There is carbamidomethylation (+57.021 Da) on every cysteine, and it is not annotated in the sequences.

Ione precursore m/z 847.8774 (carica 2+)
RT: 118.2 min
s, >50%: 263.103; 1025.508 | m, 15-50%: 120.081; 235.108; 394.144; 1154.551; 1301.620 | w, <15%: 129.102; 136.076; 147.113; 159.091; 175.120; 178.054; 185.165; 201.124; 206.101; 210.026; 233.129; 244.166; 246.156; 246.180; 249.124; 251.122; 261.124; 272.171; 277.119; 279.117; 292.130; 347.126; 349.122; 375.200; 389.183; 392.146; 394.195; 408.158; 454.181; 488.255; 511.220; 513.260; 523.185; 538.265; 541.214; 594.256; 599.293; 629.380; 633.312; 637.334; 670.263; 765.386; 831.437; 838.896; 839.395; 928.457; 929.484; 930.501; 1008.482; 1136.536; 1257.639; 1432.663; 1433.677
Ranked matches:
1) DFMFEPYQVYEAR | 0.99
Elemental formula: C79H107N17O23S | Calculated monoisotopic mass: 1693.7446 Da | Error: -2.6 ppm | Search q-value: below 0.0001 | Residues the ladder does not order: D1-F2
Labelled peaks: F immonium 120.081 | Y immonium 136.076 | y1 175.120 | internal PY-28 233.129 | a2 235.108 | y2 246.156 | internal FE-28 249.124 | internal FM-28 251.122 | internal PY 261.124 | b2 263.103 | internal FE 277.119 | internal FM 279.117 | internal YQ 292.130 | y3 375.200 | internal PYQ 389.183 | b3 394.144 | internal MFE 408.158 | internal PYQV 488.255 | y8(2+) 513.260 | y4 538.265 | b4 541.214 | y5 637.334 | b5 670.263 | y6 765.386 | y7 928.457 | y8-17 1008.482 | y8 1025.508 | y9-18 1136.536 | y9 1154.551 | y10 1301.620 | y11 1432.663

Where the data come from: Proteins were subjected to digestion with trypsin. The measurements were made on Q Exactive.